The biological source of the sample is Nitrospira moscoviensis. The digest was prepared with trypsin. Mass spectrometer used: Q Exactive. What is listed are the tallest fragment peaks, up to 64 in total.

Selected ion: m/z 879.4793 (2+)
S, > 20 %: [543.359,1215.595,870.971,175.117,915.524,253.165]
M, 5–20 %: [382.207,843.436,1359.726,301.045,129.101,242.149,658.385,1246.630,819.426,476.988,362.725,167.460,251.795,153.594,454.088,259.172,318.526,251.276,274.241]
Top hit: IRELMAEEKDVVGLR
Confidence: fairly high, 90%
Molecular formula: C75H132N22O24S | Error: -3.7 ppm | Share of listed intensity explained: 72% | Bonds covered: 6 of 14 | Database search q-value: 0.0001 | Precursor neutral mass: 1756.944 Da | Order not fixed by the main ion series: I1-E3, M5-E7, E8-K9, V11-L14
Peak assignments: 175.12 is y(1), 253.17 is b(2)-NH3, 382.21 is b(3)-NH3, 543.36 is y(5), 658.39 is y(6), 843.44 is b(7), 870.97 is p-NH3^2, 915.52 is y(8), 1215.60 is b(10), 1246.63 is y(11), 1359.73 is y(12)